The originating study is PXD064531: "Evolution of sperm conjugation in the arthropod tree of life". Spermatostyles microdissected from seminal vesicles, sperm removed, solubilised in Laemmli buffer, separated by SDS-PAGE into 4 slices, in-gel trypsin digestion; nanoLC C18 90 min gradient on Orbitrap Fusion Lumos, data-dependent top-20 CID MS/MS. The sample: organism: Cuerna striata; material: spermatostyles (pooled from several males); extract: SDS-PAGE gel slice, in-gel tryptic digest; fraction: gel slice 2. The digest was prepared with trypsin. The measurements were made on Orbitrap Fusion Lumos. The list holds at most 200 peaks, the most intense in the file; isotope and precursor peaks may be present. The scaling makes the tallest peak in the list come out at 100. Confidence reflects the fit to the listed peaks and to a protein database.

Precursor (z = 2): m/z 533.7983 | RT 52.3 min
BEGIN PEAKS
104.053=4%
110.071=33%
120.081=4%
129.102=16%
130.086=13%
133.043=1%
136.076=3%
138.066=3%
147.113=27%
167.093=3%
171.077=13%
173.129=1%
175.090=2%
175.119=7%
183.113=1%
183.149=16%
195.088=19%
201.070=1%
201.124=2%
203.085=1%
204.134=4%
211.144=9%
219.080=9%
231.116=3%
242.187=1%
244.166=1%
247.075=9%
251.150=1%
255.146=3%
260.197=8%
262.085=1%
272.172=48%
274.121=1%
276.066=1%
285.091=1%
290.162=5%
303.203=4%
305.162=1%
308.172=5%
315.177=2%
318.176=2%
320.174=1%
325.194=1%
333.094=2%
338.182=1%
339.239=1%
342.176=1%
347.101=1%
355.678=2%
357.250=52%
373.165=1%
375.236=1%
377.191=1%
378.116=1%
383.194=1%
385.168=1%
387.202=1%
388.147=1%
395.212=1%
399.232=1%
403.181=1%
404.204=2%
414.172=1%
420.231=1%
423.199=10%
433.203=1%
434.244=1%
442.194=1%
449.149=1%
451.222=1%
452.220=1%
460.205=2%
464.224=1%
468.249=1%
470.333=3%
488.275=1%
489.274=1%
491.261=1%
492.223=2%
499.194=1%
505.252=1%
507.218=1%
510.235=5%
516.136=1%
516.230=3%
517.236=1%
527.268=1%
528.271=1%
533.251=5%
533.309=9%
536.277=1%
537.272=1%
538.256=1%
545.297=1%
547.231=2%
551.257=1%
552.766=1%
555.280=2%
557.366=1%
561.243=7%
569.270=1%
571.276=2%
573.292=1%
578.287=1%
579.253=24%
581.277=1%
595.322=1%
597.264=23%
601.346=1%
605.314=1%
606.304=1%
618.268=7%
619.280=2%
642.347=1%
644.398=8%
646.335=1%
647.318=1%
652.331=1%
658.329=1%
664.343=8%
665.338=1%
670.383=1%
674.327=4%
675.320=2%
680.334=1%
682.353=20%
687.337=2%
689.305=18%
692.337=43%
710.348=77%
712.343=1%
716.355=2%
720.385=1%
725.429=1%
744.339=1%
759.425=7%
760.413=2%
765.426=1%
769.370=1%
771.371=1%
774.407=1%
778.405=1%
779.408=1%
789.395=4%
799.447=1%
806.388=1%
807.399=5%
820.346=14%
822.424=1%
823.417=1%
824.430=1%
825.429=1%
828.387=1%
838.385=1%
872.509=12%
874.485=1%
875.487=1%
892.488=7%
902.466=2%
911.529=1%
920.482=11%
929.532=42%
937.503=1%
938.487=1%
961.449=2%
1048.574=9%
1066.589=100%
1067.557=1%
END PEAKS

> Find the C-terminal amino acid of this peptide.
Residue: lysine (K).

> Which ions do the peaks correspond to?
{"110.071": "imm. H", "129.102": "y1-H2O", "130.086": "y1-NH3", "147.113": "y1", "167.093": "a2", "173.129": "int SL-CO", "183.113": "int SL-H2O", "183.149": "int LP-CO", "195.088": "b2", "201.124": "int SL", "211.144": "int LP", "242.187": "y2-H2O", "260.197": "y2", "290.162": "b3-H2O", "308.172": "b3", "339.239": "y3-H2O", "355.678": "b7++", "357.250": "y3", "403.181": "int LDSS", "404.204": "b8++", "423.199": "b4", "470.333": "y4", "492.223": "b5-H2O", "510.235": "b5", "557.366": "y5", "569.270": "a6", "579.253": "b6-H2O", "597.264": "b6", "644.398": "y6", "682.353": "a7", "692.337": "b7-H2O", "710.348": "b7", "759.425": "y7", "779.408": "a8", "789.395": "b8-H2O", "807.399": "b8", "872.509": "y8", "892.488": "a9", "902.466": "b9-H2O", "911.529": "y9-H2O", "920.482": "b9", "929.532": "y9", "1066.589": "precursor"}

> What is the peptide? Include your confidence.
HGLDSSLPIK - 0.99